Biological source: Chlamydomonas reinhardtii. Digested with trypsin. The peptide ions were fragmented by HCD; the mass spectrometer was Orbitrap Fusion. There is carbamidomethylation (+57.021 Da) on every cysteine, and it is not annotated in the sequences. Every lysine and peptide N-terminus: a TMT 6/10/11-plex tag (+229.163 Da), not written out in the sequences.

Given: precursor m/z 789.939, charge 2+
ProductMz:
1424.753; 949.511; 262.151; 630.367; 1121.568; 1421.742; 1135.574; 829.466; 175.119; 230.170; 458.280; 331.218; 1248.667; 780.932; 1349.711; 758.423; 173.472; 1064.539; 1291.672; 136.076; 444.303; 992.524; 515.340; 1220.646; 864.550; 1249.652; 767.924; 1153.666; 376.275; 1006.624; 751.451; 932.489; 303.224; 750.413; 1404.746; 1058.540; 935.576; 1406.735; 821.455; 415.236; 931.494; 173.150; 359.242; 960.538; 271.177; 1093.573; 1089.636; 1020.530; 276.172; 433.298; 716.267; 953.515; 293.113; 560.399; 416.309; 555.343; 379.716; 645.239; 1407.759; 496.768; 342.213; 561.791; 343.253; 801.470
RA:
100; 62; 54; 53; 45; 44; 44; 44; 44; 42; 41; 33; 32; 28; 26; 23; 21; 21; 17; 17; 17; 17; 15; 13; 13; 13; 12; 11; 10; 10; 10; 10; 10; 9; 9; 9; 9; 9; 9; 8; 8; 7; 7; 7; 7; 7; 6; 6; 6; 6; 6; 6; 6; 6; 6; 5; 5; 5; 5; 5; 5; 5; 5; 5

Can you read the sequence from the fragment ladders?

For precursor m/z 789.939 and charge 2+: neutral mass 1577.863 Da.

y series (read from the C-terminus; start 19.018, water plus a proton):
y1 175.119: +156.101 = R
y3 359.242: +184.123 = perhaps A + L/I (order unknown)
y? 750.413: +391.171 = a gap that this step does not resolve
y? 821.455: +71.042 = A
y? 949.511: +128.056 = Q
y? 1064.539: +115.028 = D
y? 1135.574: +71.035 = A
y? 1248.667: +113.093 = L/I
Mass difference, last y ion to MH+: 330.20 = T with the terminal +229.16

Here is the b series, read from the N-terminus and starting from a proton (1.007):
b1 331.218: +330.211 = T with the terminal +229.16
b2 444.303: +113.085 = L/I
b3 515.340: +71.037 = A
b4 630.367: +115.027 = D
b5 758.423: +128.056 = Q
b6 829.466: +71.043 = A
b7 992.524: +163.058 = Y
b8 1121.568: +129.044 = E
b9 1220.646: +99.078 = V
b10 1291.672: +71.026 = A
b11 1404.746: +113.074 = L/I
Last b ion to MH+ minus water: 156.11 = R

The sequence assigned to this spectrum is TIADQAYEVALR, and its computed mass is 1577.862 Da. The masses do not tell L from I, so that choice is not read from the ladders.

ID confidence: 99%
Assigned peaks:
Y immonium: 136.076
y1: 175.119
intact tag: 230.170
y2-17: 271.177
int. YE: 293.113
a1: 303.224
b1: 331.218
y3-17: 342.213
y3: 359.242
a2: 416.309
b2: 444.303
b3: 515.340
b4: 630.367
y6: 750.413
b5: 758.423
parent-18^2: 780.932
a6: 801.470
y7: 821.455
b6: 829.466
y8-18: 931.494
y8-17: 932.489
y8: 949.511
b7: 992.524
y9: 1064.539
a8: 1093.573
b8: 1121.568
y10: 1135.574
b9: 1220.646
y11: 1248.667
b10: 1291.672
b11: 1404.746